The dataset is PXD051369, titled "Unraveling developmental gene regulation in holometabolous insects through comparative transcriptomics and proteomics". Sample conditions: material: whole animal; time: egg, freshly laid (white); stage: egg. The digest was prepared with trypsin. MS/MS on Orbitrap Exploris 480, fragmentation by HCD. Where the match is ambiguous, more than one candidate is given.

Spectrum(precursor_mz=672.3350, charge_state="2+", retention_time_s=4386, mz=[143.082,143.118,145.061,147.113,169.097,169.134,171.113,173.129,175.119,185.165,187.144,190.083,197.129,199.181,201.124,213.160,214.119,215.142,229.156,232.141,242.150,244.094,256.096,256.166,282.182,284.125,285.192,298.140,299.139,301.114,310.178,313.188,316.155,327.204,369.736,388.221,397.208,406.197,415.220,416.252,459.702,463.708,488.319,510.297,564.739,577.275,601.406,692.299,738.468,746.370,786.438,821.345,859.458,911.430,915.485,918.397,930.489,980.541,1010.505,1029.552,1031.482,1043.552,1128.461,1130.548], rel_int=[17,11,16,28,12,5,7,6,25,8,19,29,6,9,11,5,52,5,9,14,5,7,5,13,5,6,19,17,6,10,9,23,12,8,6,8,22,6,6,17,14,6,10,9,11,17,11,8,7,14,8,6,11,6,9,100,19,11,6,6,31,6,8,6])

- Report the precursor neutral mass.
  1342.655 Da; that is (m/z − 1.00728) times 2.

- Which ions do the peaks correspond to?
  - 175.119: y1
- 577.275: y4
- 692.299: y5
- 821.345: y6
- 918.397: y7
- 459.702: y7^2
- 1031.482: y8
- 1130.548: y9
- 143.082: b2
- 214.119: b3
- 313.188: b4
- 285.192: a4
- 242.150: int(AAV)

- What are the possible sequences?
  {"AAAVLPEDSWER": "firm, 99%"}
Probably co-isolated: DSLVAISQDPATK, charge 2, m/z 672.86; its peaks: y1 147.113, b4 415.220, y4 416.252, y7 746.370, y8 859.458, y9 930.489